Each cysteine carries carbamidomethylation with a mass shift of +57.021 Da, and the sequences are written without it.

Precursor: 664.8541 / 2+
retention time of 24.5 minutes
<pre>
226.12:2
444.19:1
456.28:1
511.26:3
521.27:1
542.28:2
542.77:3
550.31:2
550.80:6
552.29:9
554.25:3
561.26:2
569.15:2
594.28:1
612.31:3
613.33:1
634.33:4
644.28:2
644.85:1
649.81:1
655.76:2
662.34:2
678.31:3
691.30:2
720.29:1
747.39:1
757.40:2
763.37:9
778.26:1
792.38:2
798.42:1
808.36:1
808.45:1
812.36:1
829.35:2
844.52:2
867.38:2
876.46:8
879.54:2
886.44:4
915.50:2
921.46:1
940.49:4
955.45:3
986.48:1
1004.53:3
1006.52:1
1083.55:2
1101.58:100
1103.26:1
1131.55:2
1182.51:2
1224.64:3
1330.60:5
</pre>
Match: NLPQLEGSTLEK (low)
Measured neutral mass: 1327.694 Da
Interpreted peaks:
<pre>
226.12:2 "?"
444.19:1 "?"
456.28:1 "?"
511.26:3 "?"
521.27:1 "?"
542.28:2 "y10-18^2"
542.77:3 "y10-17^2"
550.31:2 "?"
550.80:6 "?"
552.29:9 "?"
554.25:3 "?"
561.26:2 "?"
569.15:2 "?"
594.28:1 "?"
612.31:3 "?"
613.33:1 "?"
634.33:4 "?"
644.28:2 "?"
644.85:1 "?"
649.81:1 "?"
655.76:2 "?"
662.34:2 "?"
678.31:3 "?"
691.30:2 "?"
720.29:1 "?"
747.39:1 "?"
757.40:2 "?"
763.37:9 "y7"
778.26:1 "?"
792.38:2 "?"
798.42:1 "?"
808.36:1 "?"
808.45:1 "?"
812.36:1 "?"
829.35:2 "?"
844.52:2 "?"
867.38:2 "?"
876.46:8 "y8"
879.54:2 "?"
886.44:4 "?"
915.50:2 "?"
921.46:1 "?"
940.49:4 "b9"
955.45:3 "?"
986.48:1 "?"
1004.53:3 "y9"
1006.52:1 "?"
1083.55:2 "y10-18"
1101.58:100 "y10"
1103.26:1 "?"
1131.55:2 "?"
1182.51:2 "?"
1224.64:3 "?"
1330.60:5 "?"
</pre>

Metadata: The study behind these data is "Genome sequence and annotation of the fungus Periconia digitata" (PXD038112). The sample was taken from Periconia digitata. Conditions of this sample: strain: Y3 (CNCM I-4278); material: mycelium. The enzyme used for digestion was trypsin. The mass spectrometer was timsTOF Pro.